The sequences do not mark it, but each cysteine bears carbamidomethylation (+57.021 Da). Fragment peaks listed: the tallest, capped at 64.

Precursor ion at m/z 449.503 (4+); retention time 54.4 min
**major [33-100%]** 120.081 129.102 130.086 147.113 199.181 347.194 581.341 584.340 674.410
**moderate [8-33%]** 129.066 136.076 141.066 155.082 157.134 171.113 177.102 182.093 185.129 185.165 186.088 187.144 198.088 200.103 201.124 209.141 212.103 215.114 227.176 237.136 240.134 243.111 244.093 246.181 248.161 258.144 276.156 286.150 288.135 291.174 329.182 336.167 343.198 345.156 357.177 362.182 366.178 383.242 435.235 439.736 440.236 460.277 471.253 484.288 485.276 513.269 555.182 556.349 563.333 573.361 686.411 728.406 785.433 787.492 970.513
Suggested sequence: VKDAGIIGAGGAGFPTHVK
Conf.: firm
Close rivals: -
Modified residues: none; Chemical formula: C81H131N23O23; Calculated monoisotopic mass: 1793.9788 Da; Bond coverage: 11 of 18; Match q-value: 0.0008; Order not shown by the fragments: V1-D3, A4-G5, I7-A9, G10-A12
Ion assignments: 120.081 -> F immonium | 129.102 -> y1-H2O | 130.086 -> y1-NH3 | 147.113 -> y1 | 186.088 -> int GAG | 243.111 -> int GAGG | 244.093 -> int DAG | 246.181 -> y2 | 291.174 -> y5 2+ | 336.167 -> int PTH | 343.198 -> b3 | 357.177 -> int DAGI | 383.242 -> y3 | 435.235 -> int PTHV | 471.253 -> b5 | 484.288 -> y4 | 556.349 -> a6 | 563.333 -> y5-H2O | 581.341 -> y5 | 584.340 -> b6 | 728.406 -> y6 | 785.433 -> y7 | 970.513 -> y10

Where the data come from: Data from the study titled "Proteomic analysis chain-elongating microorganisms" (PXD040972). The sample: organism: Clostridium kluyveri-dominated enrichment culture; material: cell pellet; medium: mineral medium. The proteins underwent trypsin digestion. MS instrument: Q Exactive | fragmentation: HCD.